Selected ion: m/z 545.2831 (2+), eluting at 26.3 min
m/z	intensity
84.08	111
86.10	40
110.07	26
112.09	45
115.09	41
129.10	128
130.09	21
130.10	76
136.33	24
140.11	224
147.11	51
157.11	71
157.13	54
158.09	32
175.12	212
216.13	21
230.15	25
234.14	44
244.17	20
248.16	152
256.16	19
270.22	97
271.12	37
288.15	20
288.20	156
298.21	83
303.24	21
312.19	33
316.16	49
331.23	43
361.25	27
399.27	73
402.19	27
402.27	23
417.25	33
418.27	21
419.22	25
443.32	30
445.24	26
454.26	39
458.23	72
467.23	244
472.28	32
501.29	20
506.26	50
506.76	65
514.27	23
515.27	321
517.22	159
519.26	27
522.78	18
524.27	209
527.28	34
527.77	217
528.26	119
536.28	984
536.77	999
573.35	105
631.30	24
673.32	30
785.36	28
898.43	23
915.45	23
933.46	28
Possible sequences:
  MRNDRELR, probability 98%
Modified residues: none
Monoisotopic mass: 1088.5509 Da
Error: +0.7 ppm
Explained intensity: 50%
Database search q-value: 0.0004
From protein: U6 snRNA-associated Sm-like protein LSm3 (LSM3, P62310)
Protein positions: 33-40
Species: Homo sapiens
Precursor neutral mass: 1088.552 Da
Labelled peaks:
L/I immonium	86.10
R-NH3 immonium	112.09
y1-H2O	157.11
y1-NH3	158.09
y1	175.12
b2-NH3	271.12
b2	288.15
y2	288.20
b3	402.19
y3	417.25
b7(2+)	458.23
b4	517.22
p-H2O(2+)	536.28
p-NH3(2+)	536.77
y4	573.35
b5	673.32
b7-NH3	898.43
b7	915.45

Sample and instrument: Taxonomy: Homo sapiens. Sample conditions: strain: U2OS; material: cells (histone gel bands from total extract). Enzymatic digestion was performed using trypsin. Instrument: Q Exactive HF (fragmentation by HCD).